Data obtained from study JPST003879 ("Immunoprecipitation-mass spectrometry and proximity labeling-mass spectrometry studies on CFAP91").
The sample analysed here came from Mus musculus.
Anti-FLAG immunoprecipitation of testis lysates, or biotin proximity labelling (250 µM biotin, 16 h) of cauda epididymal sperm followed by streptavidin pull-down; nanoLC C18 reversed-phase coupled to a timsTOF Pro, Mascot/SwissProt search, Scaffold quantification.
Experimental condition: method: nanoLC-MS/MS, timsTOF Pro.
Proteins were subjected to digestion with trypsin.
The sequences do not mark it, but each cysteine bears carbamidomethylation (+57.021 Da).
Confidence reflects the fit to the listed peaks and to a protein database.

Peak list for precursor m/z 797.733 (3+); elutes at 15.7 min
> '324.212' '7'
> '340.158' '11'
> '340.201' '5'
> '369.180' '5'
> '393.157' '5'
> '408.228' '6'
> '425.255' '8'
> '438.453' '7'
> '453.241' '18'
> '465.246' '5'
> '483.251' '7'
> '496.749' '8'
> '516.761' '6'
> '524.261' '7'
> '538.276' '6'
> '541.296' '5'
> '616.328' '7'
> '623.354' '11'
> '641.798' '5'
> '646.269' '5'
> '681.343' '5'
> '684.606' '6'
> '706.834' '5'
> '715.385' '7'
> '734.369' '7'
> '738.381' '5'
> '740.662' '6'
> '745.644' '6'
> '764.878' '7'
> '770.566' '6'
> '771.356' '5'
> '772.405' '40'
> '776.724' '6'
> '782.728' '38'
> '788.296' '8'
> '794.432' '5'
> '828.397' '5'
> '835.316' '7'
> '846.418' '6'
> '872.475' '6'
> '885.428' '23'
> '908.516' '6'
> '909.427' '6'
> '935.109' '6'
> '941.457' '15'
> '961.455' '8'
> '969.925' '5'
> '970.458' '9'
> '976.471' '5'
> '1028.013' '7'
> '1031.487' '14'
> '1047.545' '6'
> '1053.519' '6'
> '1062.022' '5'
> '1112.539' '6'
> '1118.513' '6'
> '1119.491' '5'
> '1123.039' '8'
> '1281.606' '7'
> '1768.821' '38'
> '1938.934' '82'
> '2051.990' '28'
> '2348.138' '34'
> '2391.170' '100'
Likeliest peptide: KGPAVGIDLGTTYSCVGVFQHGK [highly likely]
Mods: only the fixed ones
Intensity explained: 27%
Bonds covered: 7 of 22
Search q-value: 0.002
Protein: Heat shock cognate 71 kDa protein (Hspa8, P63017)
Species: Mus musculus
Measured neutral mass: 2390.177 Da
Specificity: one end was not made by the enzyme
Marked peaks: 1938.934 (y18); 772.405 (y7); 1768.821 (y16); 941.457 (y17^2+); 961.455 (y18-NH3^2+); 715.385 (y6); 1281.606 (y11); 908.516 (b10)